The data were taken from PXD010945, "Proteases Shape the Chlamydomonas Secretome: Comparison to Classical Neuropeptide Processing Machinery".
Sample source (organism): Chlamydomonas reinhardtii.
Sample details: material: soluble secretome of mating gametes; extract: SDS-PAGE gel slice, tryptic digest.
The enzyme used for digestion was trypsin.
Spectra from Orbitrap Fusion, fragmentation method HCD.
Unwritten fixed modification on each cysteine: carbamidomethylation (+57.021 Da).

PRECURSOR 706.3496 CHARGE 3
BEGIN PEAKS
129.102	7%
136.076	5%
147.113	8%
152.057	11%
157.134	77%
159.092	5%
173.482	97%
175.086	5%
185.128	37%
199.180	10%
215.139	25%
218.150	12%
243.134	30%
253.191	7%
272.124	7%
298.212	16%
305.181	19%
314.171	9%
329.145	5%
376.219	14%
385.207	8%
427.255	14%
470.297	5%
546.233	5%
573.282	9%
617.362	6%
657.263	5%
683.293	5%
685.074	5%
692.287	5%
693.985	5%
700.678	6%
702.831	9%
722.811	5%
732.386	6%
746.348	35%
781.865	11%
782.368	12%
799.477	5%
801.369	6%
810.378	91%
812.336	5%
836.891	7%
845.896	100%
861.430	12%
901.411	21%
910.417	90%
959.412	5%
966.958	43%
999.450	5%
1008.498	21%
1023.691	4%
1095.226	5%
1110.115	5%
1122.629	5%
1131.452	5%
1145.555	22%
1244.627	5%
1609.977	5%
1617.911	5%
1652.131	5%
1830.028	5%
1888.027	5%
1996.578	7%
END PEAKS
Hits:
* ALIEAGASCVHFEDQLASAK | 99%
Explained intensity: 75%; Backbone bonds with an ion: 17 of 19; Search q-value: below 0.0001; Precursor neutral mass: 2116.027 Da; Order taken from the database: A1-L2, Q15-L16
Annotation:
ion	m/z
y1-18	129.102
y1	147.113
a2	157.134
b2	185.128
int(IE-28)	215.139
y2	218.150
int(IE)	243.134
b3	298.212
y3	305.181
int(IEA)	314.171
int(EAGA)	329.145
y4	376.219
b4	427.255
y10^2+	573.282
y6	617.362
prec-17^3+	700.678
y12^2+	702.831
y7	732.386
y13^2+	746.348
y14^2+	781.865
y14^2+ iso1	782.368
y15-18^2+	801.369
y15^2+	810.378
y16-18^2+	836.891
y16^2+	845.896
y8	861.430
y17-18^2+	901.411
y17^2+	910.417
y18^2+	966.958
y9	1008.498
y10	1145.555
y11	1244.627